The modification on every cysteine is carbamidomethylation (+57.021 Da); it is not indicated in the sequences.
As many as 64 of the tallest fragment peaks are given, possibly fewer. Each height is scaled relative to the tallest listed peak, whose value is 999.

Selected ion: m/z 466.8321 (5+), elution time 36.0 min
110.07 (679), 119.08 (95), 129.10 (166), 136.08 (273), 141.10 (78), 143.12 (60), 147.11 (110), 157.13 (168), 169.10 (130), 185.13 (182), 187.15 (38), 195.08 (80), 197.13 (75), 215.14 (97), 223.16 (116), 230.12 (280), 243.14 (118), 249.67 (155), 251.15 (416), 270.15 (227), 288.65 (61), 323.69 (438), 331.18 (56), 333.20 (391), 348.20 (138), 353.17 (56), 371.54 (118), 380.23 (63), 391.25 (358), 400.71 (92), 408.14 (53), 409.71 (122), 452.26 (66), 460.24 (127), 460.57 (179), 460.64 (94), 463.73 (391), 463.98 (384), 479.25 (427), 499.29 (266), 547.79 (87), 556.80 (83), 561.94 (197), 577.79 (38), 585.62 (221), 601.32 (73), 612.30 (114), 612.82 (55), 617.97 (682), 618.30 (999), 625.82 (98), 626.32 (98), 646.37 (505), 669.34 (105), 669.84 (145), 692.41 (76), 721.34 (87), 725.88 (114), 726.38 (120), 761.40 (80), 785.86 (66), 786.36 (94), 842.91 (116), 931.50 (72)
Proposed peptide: HLPMPAIEHEHLNHYNSYK
Conf.: 90%
Alternatives: none found
Modified residues: none
Calculated mass: 2329.1062 Da
Backbone bonds with an ion: 8 of 18
From protein: Leucine-rich repeat-containing protein 4C (LRRC4C, Q9HCJ2)
Position in protein: 584-602
Neutral mass: 2329.124 Da
Order not fixed by the main ion series: H1-L2, H9-Y18
Matched peaks: 110.07 H immonium; 129.10 y1-H2O+; 136.08 Y immonium; 147.11 y1+; 223.16 a2+; 251.15 b2+; 288.65 b5++; 348.20 b3+; 479.25 b4+; 561.94 y13+++; 585.62 y14+++; 617.97 y15+++; 618.30 y15+++ 13C; 721.34 y11++; 785.86 y12++; 786.36 y12++ 13C

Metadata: The sample is from Homo sapiens. Frag. method: HCD.